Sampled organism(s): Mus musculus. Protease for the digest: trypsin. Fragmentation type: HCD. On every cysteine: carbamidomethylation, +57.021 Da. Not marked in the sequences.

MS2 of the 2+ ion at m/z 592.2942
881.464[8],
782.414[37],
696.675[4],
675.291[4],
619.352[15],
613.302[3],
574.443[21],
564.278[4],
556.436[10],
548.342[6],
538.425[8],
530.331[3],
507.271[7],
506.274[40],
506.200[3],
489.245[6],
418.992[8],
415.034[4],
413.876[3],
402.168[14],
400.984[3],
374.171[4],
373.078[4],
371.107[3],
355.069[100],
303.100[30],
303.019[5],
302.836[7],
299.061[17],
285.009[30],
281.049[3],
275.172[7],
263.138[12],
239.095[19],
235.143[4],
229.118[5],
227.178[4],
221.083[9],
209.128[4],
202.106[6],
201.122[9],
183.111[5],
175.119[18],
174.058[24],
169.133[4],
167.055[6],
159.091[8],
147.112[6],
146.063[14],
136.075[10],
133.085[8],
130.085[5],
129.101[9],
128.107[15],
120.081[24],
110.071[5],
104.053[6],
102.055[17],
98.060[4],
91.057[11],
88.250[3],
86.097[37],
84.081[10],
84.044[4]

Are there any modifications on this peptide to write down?
Yes. To be listed: acetylation on the N-terminus.

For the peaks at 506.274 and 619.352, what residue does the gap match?
The gap equals 113.078 and corresponds to leucine or isoleucine (L/I), which has a residue mass of 113.084.

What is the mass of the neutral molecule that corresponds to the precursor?
In daltons, 1182.574, from (m/z − 1.00728) × 2.

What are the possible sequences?
* [Acetyl]-MEVYIPSFR (0.99)

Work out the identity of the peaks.
y4 at 506.274; immonium L/I at 86.097; y6 at 782.414; b2 at 303.100; immonium F at 120.081; b1 at 174.058; y1 at 175.119; immonium E at 102.055; y5 at 619.352; b3 at 402.168; a1 at 146.063; immonium Y at 136.075; immonium M at 104.053; y4-NH3 at 489.245; immonium E-H2O at 84.044; a3 at 374.171

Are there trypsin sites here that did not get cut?
None.